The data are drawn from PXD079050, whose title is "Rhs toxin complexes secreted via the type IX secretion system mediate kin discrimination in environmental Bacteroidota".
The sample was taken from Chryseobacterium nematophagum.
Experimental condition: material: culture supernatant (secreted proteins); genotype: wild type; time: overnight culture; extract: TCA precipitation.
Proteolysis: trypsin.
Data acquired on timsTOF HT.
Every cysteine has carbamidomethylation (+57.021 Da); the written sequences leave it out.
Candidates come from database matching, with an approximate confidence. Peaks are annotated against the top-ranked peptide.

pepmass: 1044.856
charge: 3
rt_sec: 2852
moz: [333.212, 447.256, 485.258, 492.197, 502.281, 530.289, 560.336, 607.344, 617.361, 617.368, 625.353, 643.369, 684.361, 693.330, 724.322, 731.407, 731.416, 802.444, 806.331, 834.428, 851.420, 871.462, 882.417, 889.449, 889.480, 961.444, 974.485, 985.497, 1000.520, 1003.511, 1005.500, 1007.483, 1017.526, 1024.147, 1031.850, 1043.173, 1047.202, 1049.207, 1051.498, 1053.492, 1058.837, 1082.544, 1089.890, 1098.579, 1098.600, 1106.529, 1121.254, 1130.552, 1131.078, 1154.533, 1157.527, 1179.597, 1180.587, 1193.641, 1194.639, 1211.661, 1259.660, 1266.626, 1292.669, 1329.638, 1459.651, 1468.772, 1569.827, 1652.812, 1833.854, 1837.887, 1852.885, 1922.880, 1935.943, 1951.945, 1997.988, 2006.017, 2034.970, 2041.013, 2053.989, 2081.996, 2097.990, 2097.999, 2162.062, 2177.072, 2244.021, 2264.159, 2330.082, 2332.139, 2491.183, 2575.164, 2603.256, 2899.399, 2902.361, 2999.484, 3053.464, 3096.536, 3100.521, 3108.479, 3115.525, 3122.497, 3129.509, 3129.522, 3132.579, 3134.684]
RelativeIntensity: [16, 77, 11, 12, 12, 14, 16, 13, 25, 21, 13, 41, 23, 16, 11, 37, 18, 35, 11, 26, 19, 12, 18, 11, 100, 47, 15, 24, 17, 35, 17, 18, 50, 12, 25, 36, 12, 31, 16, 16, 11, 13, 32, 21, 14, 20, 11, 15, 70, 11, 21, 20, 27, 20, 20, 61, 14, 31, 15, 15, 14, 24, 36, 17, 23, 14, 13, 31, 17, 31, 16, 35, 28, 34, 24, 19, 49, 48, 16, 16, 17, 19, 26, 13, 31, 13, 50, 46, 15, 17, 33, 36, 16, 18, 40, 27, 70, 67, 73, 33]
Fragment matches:
  333.212 y3+ +VSK
  447.256 y4+ +N
  560.336 y5+ +L
  617.361 y6+ +G
  731.407 y7+ +N
  802.444 y8+ +A
  889.480 y9+ +S
  1017.526 y10+ +Q
  1180.587 y11+ +Y
  961.444 y18++
  2034.970 y19+ +I
  2603.256 y24+
  530.289 b5+
  643.369 b6+ +L
  871.462 b8+ +NN
  985.497 b9+ +N
  1098.579 b10+ +L
  1211.661 b11+ +I
  2899.399 b27+
  1000.520 y10-NH3+
  625.353 b6-H2O+
  1193.641 b11-H2O+
  1194.639 b11-NH3+
  1468.772 b14-H2O+
  1569.827 b15-H2O+
  1935.943 b18-NH3+
  2097.999 b19-H2O+
ID: VTSEILNNNLISSTTDYSYQSANGLNVSK (99%)
Mods: none | Molecular formula: C133H214N36O51 | Calculated mass: 3131.5259 Da | Share of listed intensity explained: 35% | Bonds covered: 16 of 28 | Organism: Chryseobacterium nematophagum